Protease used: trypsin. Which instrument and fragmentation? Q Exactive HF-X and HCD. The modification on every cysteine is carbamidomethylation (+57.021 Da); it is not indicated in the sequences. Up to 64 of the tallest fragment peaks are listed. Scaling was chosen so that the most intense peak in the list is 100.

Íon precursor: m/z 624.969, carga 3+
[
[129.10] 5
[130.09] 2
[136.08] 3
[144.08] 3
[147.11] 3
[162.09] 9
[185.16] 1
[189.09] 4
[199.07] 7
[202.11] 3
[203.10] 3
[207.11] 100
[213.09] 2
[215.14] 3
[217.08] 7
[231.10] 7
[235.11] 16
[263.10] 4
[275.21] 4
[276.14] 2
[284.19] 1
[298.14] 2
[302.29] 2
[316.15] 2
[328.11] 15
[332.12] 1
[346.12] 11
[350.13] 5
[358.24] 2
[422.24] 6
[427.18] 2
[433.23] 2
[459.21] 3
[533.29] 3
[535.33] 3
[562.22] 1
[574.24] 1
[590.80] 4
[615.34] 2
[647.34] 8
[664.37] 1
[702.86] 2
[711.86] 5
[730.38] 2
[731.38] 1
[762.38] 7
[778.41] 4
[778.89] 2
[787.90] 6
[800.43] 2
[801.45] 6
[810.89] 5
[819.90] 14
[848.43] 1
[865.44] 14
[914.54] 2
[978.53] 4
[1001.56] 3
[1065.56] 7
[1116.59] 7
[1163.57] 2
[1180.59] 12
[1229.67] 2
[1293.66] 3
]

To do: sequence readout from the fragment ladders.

The neutral mass calculated from the precursor m/z 624.969 and charge 3+ is 1871.885 Da.

y series (read from the C-terminus; start 19.018, water plus a proton):
y1 147.11: +128.09 = K
y2 275.21: +128.10 = K
y3 422.24: +147.03 = M(+15.99)
y4 535.33: +113.09 = L/I
y5 664.37: +129.04 = E
y6 778.41: +114.04 = N
y7 865.44: +87.03 = S
y8 978.53: +113.09 = L/I
y9 1065.56: +87.03 = S
y10 1180.59: +115.03 = D
y11 1293.66: +113.07 = L/I
The whole peptide (MH+) lies 579.23 above the last y ion, matching unidentified residues

For the b series, read from the N-terminus and start from a proton (1.007):
b2 235.11: +234.10 = perhaps A + Y, or F + S, or H + P (order unknown)
b3 350.13: +115.02 = D

The complement of y 1293.66 lies 230.11 from b 350.13: perhaps E + T, or M + V (order unknown)

So far the sequence reads [234.10]D[230.11]LDSLSNELM(ox)KK, with masses in place of the unread parts. Each L may be isoleucine.

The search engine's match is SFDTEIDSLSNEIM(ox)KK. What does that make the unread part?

234.10 Da is SF, whose residues add up to 234.100.
230.11 Da is TE, whose residues add up to 230.090.
The whole peptide comes to 1871.882 Da, against 1871.885 measured.

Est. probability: 0.99
Peak labels: a2 (207.11); b2 (235.11); DTE-H2O internal (328.11); y7 (865.44); y14²⁺ (819.90); y10 (1180.59); DTE internal (346.12); y11²⁺ (647.34); y13²⁺ (762.38); y9 (1065.56); DT-H2O internal (199.07); TE internal (231.10); y10-CH4SO (1116.59); DT internal (217.08); y14-CH4SO²⁺ (787.90); y3 (422.24); y7-CH4SO (801.45); y12²⁺ (711.86); y1-H2O (129.10); y14-H2O²⁺ (810.89); b3 (350.13); y6 (778.41); y10²⁺ (590.80); DT-CO internal (189.09); FD internal (263.10); y2 (275.21); y8 (978.53); y9-CH4SO (1001.56); y4 (535.33); DTEI internal (459.21); y11 (1293.66); y9²⁺ (533.29); y1 (147.11); TE-CO internal (203.10); y12-H2O²⁺ (702.86); y13-CH4SO²⁺ (730.38); IDS-H2O internal (298.14); M(ox)K internal (276.14); y1-NH3 (130.09); y11-CH4SO²⁺ (615.34); y11-CH4SO (1229.67); TE-H2O internal (213.09); IDS internal (316.15); y7²⁺ (433.23); y3-CH4SO (358.24); y10-NH3 (1163.57); b5-H2O (562.22); b3-H2O (332.12); y5 (664.37)